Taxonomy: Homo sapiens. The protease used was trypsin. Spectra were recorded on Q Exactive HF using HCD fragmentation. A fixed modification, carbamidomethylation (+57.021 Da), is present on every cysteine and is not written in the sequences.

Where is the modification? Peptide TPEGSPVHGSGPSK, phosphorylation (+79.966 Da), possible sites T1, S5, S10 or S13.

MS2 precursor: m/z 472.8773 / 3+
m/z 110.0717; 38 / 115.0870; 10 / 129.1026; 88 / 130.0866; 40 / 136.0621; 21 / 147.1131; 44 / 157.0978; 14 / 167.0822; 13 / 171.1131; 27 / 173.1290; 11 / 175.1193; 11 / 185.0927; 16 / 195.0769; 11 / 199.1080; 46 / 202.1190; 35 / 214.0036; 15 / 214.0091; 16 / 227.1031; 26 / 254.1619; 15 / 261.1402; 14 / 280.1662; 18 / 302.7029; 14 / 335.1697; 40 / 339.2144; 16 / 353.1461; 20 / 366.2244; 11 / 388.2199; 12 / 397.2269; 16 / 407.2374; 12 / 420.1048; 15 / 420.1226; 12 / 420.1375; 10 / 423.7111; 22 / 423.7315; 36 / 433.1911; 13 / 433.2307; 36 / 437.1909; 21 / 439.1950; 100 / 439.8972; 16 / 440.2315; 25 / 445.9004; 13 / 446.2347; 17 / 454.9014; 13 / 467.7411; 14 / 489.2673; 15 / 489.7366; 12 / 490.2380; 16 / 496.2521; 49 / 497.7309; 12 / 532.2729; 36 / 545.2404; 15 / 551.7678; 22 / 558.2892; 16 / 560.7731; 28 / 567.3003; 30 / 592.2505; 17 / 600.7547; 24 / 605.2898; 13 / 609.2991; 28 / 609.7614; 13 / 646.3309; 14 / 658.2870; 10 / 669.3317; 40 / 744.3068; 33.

Result: site S5, TPEGS[+79.9663]PVHGSGPSK. b2 at 199.1080, y11²⁺ at 545.2404 and y12²⁺ at 609.7614: consistent with S5, not with T1. The evidence from y7²⁺ at 335.1697, y6 at 532.2729 and y7 at 669.3317 fits S5 and not S10. A modification at S5 accounts for y7²⁺ at 335.1697, y6 at 532.2729 and y7 at 669.3317, whereas one at S13 does not.

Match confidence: 99%
Assigned peaks: 147.1131 y1 | 388.2199 y4 | 532.2729 y6 | 669.3317 y7 | 335.1697 y7²⁺ | 433.2307 y9²⁺ | 545.2404 y11²⁺ | 609.7614 y12²⁺ | 658.2870 y13²⁺ | 439.1950 y13³⁺ | 199.1080 b2 | 129.1026 y1-H2O | 130.0866 y1-NH3 | 157.0978 y3-H2O²⁺ | 467.7411 y10-H3PO4²⁺ | 496.2521 y11-H3PO4²⁺ | 560.7731 y12-H3PO4²⁺ | 600.7547 y12-H2O²⁺ | 609.2991 y13-H3PO4²⁺ | 171.1131 a2 | 110.0717 imm(H)